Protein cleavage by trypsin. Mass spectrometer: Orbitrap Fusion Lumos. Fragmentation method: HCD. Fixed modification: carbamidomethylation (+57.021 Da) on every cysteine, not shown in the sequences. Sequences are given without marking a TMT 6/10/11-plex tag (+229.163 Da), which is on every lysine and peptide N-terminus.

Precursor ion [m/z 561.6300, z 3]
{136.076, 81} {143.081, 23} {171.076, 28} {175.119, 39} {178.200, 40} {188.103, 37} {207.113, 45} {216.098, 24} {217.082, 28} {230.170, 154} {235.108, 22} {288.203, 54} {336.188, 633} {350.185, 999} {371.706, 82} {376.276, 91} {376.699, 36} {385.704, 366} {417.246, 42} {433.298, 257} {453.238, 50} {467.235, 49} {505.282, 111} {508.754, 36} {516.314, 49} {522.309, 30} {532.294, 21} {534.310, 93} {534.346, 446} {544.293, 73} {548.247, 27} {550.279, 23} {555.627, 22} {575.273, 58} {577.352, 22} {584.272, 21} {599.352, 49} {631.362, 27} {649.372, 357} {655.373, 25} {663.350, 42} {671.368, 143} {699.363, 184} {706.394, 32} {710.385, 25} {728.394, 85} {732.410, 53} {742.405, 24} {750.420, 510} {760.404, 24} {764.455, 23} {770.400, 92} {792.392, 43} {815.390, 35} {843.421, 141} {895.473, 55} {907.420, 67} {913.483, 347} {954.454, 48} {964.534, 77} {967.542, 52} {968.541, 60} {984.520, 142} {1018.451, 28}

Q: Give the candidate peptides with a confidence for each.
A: STSGHAYTDTGK
Reliability: 99%

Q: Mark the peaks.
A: 350.185 = b5^2+, 750.420 = y5, 534.346 = y3, 385.704 = b6^2+, 649.372 = y4, 913.483 = y6, 433.298 = y2, 699.363 = b5, 230.170 = intact tag, 671.368 = a5, 984.520 = y7, 505.282 = b3, 770.400 = b6, 376.276 = y1, 136.076 = imm(Y), 544.293 = b4-H2O, 575.273 = b9^2+, 895.473 = y6-H2O, 732.410 = y5-H2O, 467.235 = b7^2+, 207.113 = AY-CO internal, 508.754 = b8-H2O^2+, 376.699 = b6-H2O^2+, 217.082 = TD internal, 631.362 = y4-H2O, 742.405 = a6, 235.108 = AY internal, 555.627 = precursor-H2O^3+

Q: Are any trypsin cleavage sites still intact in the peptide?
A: No site was missed.